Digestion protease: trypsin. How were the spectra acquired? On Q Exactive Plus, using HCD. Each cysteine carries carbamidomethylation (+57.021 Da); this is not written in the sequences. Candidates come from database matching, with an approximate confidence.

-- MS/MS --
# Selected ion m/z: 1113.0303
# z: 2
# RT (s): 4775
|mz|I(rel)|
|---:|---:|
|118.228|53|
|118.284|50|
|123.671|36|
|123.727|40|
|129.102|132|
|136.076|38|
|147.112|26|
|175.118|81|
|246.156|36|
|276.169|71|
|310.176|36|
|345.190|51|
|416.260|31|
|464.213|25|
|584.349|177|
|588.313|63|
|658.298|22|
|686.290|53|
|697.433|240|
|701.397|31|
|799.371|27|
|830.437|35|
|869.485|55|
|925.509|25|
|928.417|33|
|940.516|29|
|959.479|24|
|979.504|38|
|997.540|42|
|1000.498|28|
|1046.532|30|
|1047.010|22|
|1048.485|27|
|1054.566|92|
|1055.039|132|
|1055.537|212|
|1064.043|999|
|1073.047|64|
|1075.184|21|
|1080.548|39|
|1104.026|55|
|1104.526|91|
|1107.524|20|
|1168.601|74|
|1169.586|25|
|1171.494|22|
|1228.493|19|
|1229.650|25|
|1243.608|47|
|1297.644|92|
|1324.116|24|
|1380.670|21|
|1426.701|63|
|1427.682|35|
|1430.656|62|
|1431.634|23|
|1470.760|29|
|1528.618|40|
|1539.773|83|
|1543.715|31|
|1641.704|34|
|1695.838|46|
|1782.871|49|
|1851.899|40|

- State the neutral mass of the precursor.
  In daltons, 2224.046, from (m/z − 1.00728) × 2.

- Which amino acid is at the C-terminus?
  It is arginine (R).

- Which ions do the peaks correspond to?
  y1 +R at 175.12, y2 +A at 246.16, y4 +GL at 416.26, y6 +PA at 584.35, y7 +L at 697.43, y9 +GD at 869.49, y10 +A at 940.52, y11 +G at 997.54, y12 +G at 1054.57, y13 +N at 1168.60, y14 +E at 1297.64, y15 +E at 1426.70, y16 +L at 1539.77, y18 +GV at 1695.84, y19 +S at 1782.87, b2 +KF at 276.17, b6 at 686.29, b7 +L at 799.37, b8 +E at 928.42, b10 +EN at 1171.49, b15 at 1528.62, b16 +L at 1641.70, y20-H3PO4 at 1851.90, b3-H3PO4 at 345.19, b6-H3PO4 at 588.31, b7-H3PO4 at 701.40, b8-H3PO4 at 830.44, b9-H3PO4 at 959.48, b15-H3PO4 at 1430.66, b16-H3PO4 at 1543.72, a6 at 658.30, precursor-H3PO4++ at 1064.04, precursor-H2O++ at 1104.03, precursor-NH3++ at 1104.53

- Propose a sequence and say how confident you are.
  KFS[Phospho]SGVLEENGGAGDLPAGLAR 0.85; alternatively KFSS[Phospho]GVLEENGGAGDLPAGLAR 0.15

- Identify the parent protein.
  Transducin/WD40 repeat-like superfamily protein (Mp_6g18150, A0AAF6BT99), residues 1184 to 1205; the same sequence is also encoded elsewhere (other genes: 1).

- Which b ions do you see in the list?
  b2, b6, b7, b8, b10, b15 and b16.